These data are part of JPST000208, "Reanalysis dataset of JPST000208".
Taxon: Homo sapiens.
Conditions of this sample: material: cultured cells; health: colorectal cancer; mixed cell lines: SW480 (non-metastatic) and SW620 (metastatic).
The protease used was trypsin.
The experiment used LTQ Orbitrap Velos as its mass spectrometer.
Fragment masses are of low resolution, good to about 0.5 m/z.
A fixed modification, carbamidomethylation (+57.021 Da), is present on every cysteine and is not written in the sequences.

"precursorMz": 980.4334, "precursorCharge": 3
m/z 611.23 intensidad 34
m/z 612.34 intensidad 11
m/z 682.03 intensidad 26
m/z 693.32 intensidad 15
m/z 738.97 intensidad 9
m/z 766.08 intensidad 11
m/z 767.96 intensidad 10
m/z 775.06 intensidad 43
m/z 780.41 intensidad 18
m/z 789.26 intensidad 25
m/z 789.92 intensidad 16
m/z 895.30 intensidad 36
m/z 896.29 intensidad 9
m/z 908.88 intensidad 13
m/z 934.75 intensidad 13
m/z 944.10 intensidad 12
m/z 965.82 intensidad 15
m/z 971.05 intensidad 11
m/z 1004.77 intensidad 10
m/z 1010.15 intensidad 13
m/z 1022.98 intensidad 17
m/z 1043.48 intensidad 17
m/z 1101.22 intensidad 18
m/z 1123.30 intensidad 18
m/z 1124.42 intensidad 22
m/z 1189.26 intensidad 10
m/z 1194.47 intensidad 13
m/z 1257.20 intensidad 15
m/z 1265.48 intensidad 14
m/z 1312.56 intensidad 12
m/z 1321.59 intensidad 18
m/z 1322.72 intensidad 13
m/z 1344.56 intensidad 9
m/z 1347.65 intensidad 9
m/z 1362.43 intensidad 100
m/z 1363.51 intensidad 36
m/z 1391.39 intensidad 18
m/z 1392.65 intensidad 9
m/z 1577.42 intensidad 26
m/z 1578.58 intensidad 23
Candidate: HCEALKDFCTEWPAALDSDEKCEK 0.99
Theoretical neutral mass: 2938.2572 Da; Error: +7.2 ppm; Intensity explained: 84%; Species: Homo sapiens; Residues the ladder does not order: A4-L5, F8-E11, S18-D19, E20-K24
Peaks accounted for:
693.32	y5+
895.30	y7+
1010.15	y8+
1123.30	y9+
1194.47	y10+
1265.48	y11+
1362.43	y12+
682.03	y12++
775.06	y13++
1043.48	y17++
1101.22	y18++
1257.20	y21++
1321.59	y22++
934.75	y23+++
611.23	b5+
1391.39	b11+
1577.42	b12+
789.26	b12++
908.88	b15++
965.82	b16++
1022.98	b17++
1124.42	b19++
1312.56	y22-H2O++
1392.65	y23-H2O++
780.41	b12-H2O++
612.34	b5+ M+1
896.29	y7+ M+1
1363.51	y12+ M+1
1578.58	b12+ M+1